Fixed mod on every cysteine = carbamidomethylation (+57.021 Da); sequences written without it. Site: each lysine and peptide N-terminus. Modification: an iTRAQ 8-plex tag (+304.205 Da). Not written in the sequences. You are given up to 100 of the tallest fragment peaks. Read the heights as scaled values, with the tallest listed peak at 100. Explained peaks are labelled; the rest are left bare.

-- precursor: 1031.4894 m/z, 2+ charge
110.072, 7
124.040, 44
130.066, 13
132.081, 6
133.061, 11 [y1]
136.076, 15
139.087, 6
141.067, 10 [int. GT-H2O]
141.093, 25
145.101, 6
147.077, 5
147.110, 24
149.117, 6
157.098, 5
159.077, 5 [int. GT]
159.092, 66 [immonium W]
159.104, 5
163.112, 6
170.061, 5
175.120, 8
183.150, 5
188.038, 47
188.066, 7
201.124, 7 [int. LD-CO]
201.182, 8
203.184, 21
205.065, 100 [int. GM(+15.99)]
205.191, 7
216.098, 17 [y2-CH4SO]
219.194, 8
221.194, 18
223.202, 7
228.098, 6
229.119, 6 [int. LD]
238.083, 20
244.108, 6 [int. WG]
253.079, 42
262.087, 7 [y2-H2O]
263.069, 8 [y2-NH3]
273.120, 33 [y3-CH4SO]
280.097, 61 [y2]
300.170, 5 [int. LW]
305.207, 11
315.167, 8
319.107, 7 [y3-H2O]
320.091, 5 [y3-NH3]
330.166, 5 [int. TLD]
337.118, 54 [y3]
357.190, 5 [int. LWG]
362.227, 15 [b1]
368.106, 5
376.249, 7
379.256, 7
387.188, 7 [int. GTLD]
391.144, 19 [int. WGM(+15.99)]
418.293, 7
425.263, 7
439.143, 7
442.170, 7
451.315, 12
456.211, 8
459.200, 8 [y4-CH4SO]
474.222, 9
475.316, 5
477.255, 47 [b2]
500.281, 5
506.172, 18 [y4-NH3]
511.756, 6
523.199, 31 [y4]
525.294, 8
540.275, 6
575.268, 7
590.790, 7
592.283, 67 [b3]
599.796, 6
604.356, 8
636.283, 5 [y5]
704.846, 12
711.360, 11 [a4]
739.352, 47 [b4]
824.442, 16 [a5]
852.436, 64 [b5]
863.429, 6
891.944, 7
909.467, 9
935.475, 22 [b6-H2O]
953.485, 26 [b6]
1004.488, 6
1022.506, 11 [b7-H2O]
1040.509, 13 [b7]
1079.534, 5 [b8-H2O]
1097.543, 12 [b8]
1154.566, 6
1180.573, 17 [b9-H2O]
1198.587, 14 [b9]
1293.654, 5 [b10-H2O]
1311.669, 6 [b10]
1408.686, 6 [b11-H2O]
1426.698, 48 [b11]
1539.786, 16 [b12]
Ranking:
1. GDDFLTSGTLDLWGM(+15.99)N 0.99
Mods: oxidation on M15; Elemental formula: C83[13C]7H136N21[15N]O31S; Matched intensity: 63%; Backbone bonds with an ion: 15 of 15; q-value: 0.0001; Neutral mass: 2060.964 Da; Residues whose order the peaks leave open: none

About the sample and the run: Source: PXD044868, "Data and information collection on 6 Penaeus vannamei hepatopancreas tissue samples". Source species: Penaeus vannamei. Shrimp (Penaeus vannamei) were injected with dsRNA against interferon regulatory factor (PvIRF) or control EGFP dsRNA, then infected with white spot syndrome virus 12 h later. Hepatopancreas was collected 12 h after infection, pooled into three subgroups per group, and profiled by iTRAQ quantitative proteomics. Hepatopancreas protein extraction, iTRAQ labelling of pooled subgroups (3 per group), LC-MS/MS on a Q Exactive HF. Sample conditions: material: hepatopancreas; treatment: white spot syndrome virus infection; time: 12 h post infection. Digestion: trypsin. Run on Q Exactive HF.